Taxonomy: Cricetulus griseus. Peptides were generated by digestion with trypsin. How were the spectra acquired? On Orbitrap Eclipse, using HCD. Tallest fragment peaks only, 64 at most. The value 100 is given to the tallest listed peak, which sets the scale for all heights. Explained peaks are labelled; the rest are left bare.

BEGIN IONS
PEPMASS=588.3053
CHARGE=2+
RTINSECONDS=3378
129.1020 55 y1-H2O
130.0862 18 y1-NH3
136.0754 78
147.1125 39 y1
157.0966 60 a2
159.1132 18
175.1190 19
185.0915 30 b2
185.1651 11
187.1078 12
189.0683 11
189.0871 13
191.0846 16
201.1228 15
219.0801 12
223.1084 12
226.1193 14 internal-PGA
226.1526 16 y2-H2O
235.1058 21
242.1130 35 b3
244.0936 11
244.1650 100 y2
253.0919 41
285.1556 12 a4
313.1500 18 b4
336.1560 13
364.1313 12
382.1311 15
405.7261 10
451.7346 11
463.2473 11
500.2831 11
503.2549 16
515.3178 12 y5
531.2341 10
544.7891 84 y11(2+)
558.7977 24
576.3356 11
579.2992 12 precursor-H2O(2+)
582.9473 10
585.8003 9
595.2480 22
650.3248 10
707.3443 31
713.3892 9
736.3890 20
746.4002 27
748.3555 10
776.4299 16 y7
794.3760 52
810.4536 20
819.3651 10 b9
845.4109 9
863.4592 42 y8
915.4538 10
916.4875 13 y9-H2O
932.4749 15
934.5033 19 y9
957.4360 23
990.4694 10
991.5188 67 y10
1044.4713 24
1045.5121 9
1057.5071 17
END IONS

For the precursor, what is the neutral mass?
By the relation M = (m/z − 1.00728) × 2, M is 1174.596 Da.

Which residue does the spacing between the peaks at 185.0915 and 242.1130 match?
Here the gap is 57.0215, a match for glycine (G) with its residue mass of 57.0215.

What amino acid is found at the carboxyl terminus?
Lysine, i.e. K.

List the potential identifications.
SPGASNFSALPK [99%]
Probably mixed in: MSYSGFAAEGR (2+), giving 175.1190 -> y1 | 219.0801 -> b2 | 503.2549 -> y5 | 650.3248 -> y6 | 707.3443 -> y7 | 794.3760 -> y8 | 957.4360 -> y9 | 1044.4713 -> y10